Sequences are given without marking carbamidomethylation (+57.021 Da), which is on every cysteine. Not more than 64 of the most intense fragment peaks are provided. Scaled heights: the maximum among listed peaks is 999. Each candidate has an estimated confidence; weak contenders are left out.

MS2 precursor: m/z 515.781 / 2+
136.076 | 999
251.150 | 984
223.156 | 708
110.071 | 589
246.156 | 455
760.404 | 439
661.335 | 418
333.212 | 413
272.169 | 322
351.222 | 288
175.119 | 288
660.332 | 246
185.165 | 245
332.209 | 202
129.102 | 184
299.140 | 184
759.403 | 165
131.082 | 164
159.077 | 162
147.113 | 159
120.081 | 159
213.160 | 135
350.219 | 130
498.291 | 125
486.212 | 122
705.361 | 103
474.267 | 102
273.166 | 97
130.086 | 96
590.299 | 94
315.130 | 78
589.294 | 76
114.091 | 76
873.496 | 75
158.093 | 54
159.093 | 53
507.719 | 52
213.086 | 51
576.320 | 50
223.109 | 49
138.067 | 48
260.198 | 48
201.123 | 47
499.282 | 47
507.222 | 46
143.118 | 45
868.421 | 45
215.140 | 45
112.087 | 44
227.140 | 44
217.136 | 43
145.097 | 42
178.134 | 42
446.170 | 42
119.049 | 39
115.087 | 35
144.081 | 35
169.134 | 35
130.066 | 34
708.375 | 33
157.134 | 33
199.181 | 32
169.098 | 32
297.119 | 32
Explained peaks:
- 112.087: immonium R-NH3
- 131.082: a2
- 158.093: y1-NH3
- 159.077: b2
- 175.119: y1
- 246.156: y2
- 474.267: y4
- 589.294: y5
- 660.332: y6
- 759.403: y7
Best hit: SAIVADIDAR
ID confidence: very high
Alternative assignments: none in contention
Modified residues: none; Monoisotopic mass: 1029.5455 Da; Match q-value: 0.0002; From protein: Coatomer subunit epsilon (COPE, D2Y4R6); Observed mass: 1029.547 Da

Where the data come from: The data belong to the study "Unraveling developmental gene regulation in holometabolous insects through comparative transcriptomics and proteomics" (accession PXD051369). Derived from Bombyx mori. The sample: material: whole animal; time: egg, freshly laid (white); stage: egg. Protease: trypsin. Which instrument and fragmentation? Orbitrap Exploris 480 and HCD.